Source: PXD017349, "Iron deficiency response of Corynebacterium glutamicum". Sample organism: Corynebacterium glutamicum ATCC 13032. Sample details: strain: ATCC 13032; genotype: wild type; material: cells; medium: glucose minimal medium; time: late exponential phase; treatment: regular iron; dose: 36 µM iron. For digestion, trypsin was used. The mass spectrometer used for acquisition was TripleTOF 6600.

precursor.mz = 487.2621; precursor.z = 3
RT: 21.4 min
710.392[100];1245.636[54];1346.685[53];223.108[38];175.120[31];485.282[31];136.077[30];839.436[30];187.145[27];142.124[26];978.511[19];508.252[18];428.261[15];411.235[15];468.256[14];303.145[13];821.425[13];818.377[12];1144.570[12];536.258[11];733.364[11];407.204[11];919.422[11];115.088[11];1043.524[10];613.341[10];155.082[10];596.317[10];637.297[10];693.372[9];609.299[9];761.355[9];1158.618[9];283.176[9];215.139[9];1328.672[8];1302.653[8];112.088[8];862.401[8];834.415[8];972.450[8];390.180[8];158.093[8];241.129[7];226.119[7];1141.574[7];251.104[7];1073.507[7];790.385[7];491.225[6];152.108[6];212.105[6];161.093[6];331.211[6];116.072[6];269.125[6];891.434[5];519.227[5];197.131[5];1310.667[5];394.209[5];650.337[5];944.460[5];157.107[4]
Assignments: 175.120 y_1+; 331.211 y_3+; 428.261 y_4+; 485.282 y_5+; 613.341 y_6+; 710.392 y_7+; 839.436 y_8+; 1158.618 y_10+; 1245.636 y_11+; 1346.685 y_12+; 215.139 b_2+; 157.107 y_1-H2O+; 158.093 y_1-NH3+; 411.235 y_4-NH3+; 468.256 y_5-NH3+; 596.317 y_6-NH3+; 693.372 y_7-NH3+; 821.425 y_8-H2O+; 978.511 y_9-NH3+; 1141.574 y_10-NH3+; 1328.672 y_12-H2O+; 197.131 b_2-H2O+; 733.364 b_6-NH3+; 508.252 b_9-NH3++; 187.145 a_2+; 155.082 internal GP; 212.105 internal GPG; 223.108 internal SY-CO; 226.119 internal PQ; 251.104 internal SY; 407.204 internal SYR; 112.088 R-NH3 immonium; 136.077 Y immonium
Best candidate: ITSYREPQGPGVR [almost certain]
Chemical formula: C63H102N20O20
Mass error: +4.5 ppm
Matched intensity: 71%
Cleavages seen: 10 of 12
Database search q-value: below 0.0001
From protein: Biotin-dependent acyl-coenzyme A carboxylase alpha3 subunit (Cgl0700, Q79VI2)
Protein positions: 360-372
Precursor neutral mass: 1458.764 Da